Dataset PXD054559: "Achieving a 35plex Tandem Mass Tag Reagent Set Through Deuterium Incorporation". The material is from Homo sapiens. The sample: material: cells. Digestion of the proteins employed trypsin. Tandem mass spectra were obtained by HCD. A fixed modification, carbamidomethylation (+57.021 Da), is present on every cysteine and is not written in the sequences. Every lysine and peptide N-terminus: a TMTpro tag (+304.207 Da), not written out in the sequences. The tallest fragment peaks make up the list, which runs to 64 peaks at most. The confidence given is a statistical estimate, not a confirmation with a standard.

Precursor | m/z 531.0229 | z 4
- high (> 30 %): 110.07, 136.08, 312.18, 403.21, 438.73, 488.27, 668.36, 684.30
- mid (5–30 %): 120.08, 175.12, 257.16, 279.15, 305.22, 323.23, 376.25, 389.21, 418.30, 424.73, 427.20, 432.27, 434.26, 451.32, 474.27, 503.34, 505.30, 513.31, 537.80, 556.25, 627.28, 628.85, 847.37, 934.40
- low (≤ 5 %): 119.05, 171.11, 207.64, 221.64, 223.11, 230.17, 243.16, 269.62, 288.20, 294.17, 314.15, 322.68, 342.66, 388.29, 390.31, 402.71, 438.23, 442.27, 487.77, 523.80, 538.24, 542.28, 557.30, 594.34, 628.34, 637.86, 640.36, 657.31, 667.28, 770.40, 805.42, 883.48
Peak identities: 110.07 (imm. H), 136.08 (imm. Y), 171.11 (internal-AV), 175.12 (y1), 269.62 (y4-H2O^2+), 294.17 (y2-H2O), 305.22 (whole tag), 312.18 (y2), 314.15 (y5^2+), 342.66 (y6^2+), 403.21 (b4^2+), 427.20 (y3), 434.26 (b1), 438.73 (b5^2+), 488.27 (b6^2+), 505.30 (b2), 537.80 (b7^2+), 538.24 (y4-H2O), 556.25 (y4), 594.34 (b8^2+), 627.28 (y5), 628.85 (b9-H2O^2+), 637.86 (b9^2+), 640.36 (a3), 667.28 (y6-NH3), 668.36 (b3), 684.30 (y6), 805.42 (b4), 847.37 (y7), 934.40 (y8)
Proposed peptide: EAYHAVVLSYGAEDHR - almost certain, 99%
Chemical formula: C88[13C]7H142N24[15N]2O29; Precursor error: +0.6 ppm; Explained intensity: 76%; Bond coverage: 15 of 15; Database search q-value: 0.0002; Residues whose order the peaks leave open: none